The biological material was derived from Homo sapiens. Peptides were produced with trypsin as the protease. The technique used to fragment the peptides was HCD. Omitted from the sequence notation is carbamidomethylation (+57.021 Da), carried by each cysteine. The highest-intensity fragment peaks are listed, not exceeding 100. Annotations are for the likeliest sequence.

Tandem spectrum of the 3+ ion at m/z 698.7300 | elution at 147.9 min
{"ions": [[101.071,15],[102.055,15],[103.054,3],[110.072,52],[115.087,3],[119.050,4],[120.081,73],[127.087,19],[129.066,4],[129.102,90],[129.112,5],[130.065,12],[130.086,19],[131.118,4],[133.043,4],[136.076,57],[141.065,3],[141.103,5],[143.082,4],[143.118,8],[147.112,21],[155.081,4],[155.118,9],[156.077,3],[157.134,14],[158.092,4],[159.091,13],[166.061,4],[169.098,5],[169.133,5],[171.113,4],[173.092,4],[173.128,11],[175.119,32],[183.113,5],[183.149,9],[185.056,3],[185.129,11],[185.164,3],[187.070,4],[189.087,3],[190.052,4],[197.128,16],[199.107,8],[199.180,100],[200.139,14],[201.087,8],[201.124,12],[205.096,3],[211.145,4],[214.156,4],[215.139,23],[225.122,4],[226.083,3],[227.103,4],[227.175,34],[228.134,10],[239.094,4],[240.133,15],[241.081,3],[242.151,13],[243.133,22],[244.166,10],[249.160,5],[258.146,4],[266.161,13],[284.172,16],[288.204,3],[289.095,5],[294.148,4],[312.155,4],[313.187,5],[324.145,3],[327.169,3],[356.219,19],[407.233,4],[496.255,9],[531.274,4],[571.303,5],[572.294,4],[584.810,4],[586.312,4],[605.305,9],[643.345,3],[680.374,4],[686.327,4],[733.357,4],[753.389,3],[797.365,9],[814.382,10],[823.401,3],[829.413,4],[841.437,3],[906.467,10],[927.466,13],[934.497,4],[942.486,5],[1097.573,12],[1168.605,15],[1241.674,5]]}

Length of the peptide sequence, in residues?
Residue count: 18.

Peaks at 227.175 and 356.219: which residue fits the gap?
A gap of 129.044 fits glutamate (E), residue mass 129.043.

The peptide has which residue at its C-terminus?
K, lysine.

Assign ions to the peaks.
- Q immonium, 101.071
- E immonium, 102.055
- H immonium, 110.072
- y1-18, 129.102
- y1-17, 130.086
- y1, 147.112
- W immonium, 159.091
- a2, 199.180
- b2, 227.175
- AGI internal, 242.151
- y2-18, 266.161
- y2, 284.172
- b3, 356.219
- y4, 571.303
- y10^2, 584.810
- y5, 686.327
- y6-17, 797.365
- y6, 814.382
- y7, 927.466
- y16^2, 934.497
- y9, 1097.573
- y10, 1168.605

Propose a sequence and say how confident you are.
#1 LIEILSEKAGIIQDTWHK: 90%

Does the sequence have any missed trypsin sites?
No cut occurred after K8, so the count is 1.